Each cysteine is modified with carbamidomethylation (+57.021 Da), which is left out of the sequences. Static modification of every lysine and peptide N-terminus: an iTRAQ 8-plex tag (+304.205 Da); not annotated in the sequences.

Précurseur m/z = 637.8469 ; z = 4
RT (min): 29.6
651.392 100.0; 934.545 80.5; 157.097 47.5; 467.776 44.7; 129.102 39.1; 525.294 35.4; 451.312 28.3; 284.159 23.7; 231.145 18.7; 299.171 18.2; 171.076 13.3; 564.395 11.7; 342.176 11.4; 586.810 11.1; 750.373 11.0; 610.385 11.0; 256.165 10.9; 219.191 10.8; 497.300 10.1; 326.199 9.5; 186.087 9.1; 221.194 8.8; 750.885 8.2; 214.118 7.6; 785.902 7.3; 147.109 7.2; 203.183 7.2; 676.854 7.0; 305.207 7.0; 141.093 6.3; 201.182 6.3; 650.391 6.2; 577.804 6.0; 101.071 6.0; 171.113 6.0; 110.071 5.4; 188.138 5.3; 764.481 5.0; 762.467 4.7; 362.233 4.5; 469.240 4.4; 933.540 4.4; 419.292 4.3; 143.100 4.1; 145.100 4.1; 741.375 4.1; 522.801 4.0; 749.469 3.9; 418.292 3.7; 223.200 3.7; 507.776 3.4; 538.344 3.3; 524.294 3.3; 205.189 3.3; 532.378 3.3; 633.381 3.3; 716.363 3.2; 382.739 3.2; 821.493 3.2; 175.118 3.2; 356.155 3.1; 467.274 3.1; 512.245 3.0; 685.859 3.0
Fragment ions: 451.312 [y1 +K]; 564.395 [y2 +L]; 749.469 [y4 +GQ]; 762.467 [b5]; 507.776 [b7 2+ +HD]; 586.810 [b9 2+ +GT]; 685.859 [b11 2+ +PT]; 750.373 [b12 2+ +E]; 785.902 [b13 2+ +A]; 577.804 [b9-H2O 2+]; 676.854 [b11-H2O 2+]; 741.375 [b12-H2O 2+]; 101.071 [imm Q]; 110.071 [imm H]
Candidate: SLTGVHDGTPTEAAGTGQLK
Confidence in the match: 0.75
Measured neutral mass: 2547.358 Da

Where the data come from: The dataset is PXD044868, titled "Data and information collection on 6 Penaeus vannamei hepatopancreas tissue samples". Organism: Penaeus vannamei. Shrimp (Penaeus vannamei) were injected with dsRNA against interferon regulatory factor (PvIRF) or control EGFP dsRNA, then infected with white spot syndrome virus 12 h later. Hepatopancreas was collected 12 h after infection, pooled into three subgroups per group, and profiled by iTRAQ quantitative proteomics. Sample details: material: hepatopancreas; treatment: white spot syndrome virus infection; time: 12 h post infection. Protease for the digest: trypsin. Measurements were performed with Q Exactive HF as the instrument.